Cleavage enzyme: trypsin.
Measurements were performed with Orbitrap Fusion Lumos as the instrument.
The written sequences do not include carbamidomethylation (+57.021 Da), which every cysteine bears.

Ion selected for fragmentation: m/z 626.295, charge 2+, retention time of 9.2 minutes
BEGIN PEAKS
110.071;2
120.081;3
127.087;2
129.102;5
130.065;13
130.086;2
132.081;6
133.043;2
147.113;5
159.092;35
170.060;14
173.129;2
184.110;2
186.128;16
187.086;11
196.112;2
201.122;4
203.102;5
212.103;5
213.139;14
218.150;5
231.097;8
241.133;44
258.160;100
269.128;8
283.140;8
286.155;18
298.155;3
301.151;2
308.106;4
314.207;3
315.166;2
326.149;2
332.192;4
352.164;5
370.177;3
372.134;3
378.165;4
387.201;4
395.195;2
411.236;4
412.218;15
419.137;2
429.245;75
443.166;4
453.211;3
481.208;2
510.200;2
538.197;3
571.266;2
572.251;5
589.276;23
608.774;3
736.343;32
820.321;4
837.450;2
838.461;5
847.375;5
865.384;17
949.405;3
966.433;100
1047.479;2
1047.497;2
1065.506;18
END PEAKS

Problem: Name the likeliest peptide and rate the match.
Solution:
#1 WVTEFCPNAK - high

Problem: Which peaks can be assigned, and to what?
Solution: 120.08 [Imm-F], 129.10 [y1-H2O], 130.09 [y1-NH3], 133.04 [Imm-C(cam)], 147.11 [y1], 159.09 [Imm-W], 201.12 [y2-NH3], 203.10 [internal TE-CO], 212.10 [internal PN], 218.15 [y2], 231.10 [internal TE], 258.16 [a2], 283.14 [internal PNA], 286.16 [b2], 308.11 [internal FC], 315.17 [y3-NH3], 332.19 [y3], 372.13 [internal CPN], 378.17 [internal TEF], 387.20 [b3], 411.24 [y4-H2O], 412.22 [y4-NH3], 429.25 [y4], 538.20 [internal TEFC], 572.25 [y5-NH3], 589.28 [y5], 736.34 [y6], 847.38 [y7-H2O], 865.38 [y7], 949.41 [y8-NH3], 966.43 [y8], 1047.50 [y9-H2O], 1065.51 [y9]

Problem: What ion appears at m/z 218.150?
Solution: The peak at m/z 218.150 belongs to y2, i.e. the last 2 residues (AK), charge 1+.

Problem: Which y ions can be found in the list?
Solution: y1, y2, y3, y4, y5, y6, y7, y8 and y9.